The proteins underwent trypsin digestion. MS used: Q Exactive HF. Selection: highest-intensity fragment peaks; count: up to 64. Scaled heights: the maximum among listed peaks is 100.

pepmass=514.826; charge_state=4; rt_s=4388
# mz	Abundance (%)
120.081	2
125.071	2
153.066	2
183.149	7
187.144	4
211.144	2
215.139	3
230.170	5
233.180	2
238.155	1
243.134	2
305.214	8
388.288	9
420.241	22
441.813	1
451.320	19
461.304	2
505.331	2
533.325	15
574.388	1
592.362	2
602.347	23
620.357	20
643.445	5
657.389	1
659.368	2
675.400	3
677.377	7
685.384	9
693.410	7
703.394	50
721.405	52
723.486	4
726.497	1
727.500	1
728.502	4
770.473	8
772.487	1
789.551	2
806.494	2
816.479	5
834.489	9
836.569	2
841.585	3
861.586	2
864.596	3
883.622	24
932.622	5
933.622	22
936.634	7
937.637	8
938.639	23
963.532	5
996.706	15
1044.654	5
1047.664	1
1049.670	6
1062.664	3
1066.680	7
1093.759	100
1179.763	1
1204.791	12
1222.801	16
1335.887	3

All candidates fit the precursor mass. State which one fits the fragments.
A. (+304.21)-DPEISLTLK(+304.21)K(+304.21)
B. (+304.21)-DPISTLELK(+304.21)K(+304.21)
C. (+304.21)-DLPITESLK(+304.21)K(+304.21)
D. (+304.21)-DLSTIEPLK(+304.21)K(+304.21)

(+304.21)-DLSTIEPLK(+304.21)K(+304.21), listed as D.

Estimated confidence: 99%
Fragment ions:
183.149  int PL-CO
187.144  int TI-CO
211.144  int PL
215.139  int TI
243.134  int IE
305.214  intact tag
420.241  b1
451.320  y1
505.331  a2
533.325  b2
592.362  a3
602.347  b3-H2O
620.357  b3
643.445  int PLK(+304.21)
693.410  a4
703.394  b4-H2O
721.405  b4
772.487  int EPLK(+304.21)
806.494  a5
816.479  b5-H2O
834.489  b5
883.622  y2
963.532  b6
996.706  y3
1093.759  y4
1204.791  y5-H2O
1222.801  y5
1335.887  y6